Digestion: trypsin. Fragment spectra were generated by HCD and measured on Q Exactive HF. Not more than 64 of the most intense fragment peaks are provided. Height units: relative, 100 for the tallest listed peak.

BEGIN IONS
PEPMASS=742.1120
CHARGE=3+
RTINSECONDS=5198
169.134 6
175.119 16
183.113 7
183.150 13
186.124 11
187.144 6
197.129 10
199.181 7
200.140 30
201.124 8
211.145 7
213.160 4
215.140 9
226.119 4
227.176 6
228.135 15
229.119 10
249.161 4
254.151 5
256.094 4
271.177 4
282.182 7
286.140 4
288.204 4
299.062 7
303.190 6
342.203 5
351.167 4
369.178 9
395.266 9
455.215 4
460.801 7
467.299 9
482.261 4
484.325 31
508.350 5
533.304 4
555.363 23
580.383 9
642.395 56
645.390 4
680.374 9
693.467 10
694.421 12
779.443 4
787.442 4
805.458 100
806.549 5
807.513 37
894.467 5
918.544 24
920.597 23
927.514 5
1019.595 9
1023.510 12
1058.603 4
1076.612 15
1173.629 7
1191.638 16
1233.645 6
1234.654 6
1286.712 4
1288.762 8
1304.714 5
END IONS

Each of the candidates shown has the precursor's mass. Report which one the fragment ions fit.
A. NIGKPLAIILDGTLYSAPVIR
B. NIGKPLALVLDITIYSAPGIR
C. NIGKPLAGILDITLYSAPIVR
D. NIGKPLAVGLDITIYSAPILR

The answer is NIGKPLAIILDGTLYSAPVIR, option A. b and y ions with a match: 16 for A, 5 for B, 9 for C and 4 for D.

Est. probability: 99%
Peak identities: 169.13 int PV-CO | 175.12 y1 | 183.15 int PL-CO | 186.12 int GK | 187.14 int TL-CO | 197.13 int PV | 199.18 int II-CO | 200.14 a2 | 201.12 int LD-CO | 211.15 int PL | 213.16 int VI | 215.14 int TL | 227.18 int II | 228.14 b2 | 229.12 int LD | 271.18 y2-NH3 | 282.18 int PLA | 286.14 int LDG | 288.20 y2 | 303.19 b6-H2O++ | 342.20 int ILD | 395.27 int PLAI | 460.80 b9++ | 467.30 y4-NH3 | 484.33 y4 | 508.35 int PLAII | 555.36 y5 | 642.40 y6 | 694.42 b7 | 787.44 y7-H2O | 805.46 y7 | 807.51 b8 | 918.54 y8 | 920.60 b9 | 1019.60 y9 | 1058.60 y10-H2O | 1076.61 y10 | 1173.63 y11-H2O | 1191.64 y11 | 1286.71 y12-H2O | 1288.76 b13-H2O | 1304.71 y12